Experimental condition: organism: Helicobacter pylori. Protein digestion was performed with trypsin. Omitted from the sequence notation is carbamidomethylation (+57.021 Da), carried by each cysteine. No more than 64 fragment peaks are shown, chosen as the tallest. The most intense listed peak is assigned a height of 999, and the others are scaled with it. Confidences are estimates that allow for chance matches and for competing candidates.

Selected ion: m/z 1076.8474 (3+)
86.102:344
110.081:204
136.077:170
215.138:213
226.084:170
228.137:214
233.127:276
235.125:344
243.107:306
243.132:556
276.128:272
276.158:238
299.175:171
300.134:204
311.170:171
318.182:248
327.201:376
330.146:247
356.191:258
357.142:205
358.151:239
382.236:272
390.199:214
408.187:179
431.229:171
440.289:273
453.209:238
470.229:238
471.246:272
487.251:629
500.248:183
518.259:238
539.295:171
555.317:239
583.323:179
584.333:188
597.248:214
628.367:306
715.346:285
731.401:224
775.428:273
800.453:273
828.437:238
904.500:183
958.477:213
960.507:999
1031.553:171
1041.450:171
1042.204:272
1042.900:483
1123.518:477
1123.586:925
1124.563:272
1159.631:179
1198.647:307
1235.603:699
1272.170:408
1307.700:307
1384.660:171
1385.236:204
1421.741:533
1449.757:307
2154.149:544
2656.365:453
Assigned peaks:
y2 +EK	276.158
y3 +N	390.199
y4 +P	487.251
y6 +NN	715.346
y10^2	597.248
y24^2	1384.660
b2 +LE	243.132
b5 +AFG	518.259
y4-17	470.229
y4-18^2	235.125
b5-18	500.248
a2	215.138
imm(Y)	136.077
Leading candidate: LEAFGLEPYLGFLHPHLTSDFENNPNEK - 0.90
Molecular formula: C149H214N36O45; Calculated monoisotopic mass: 3227.5564 Da; Error: -11.1 ppm; Intensity explained: 19%; Bonds covered: 8 of 27; Source protein: GTPase Obg (obgE, A0AAE7TS67); Residues: 305-332; Measured neutral mass: 3227.520 Da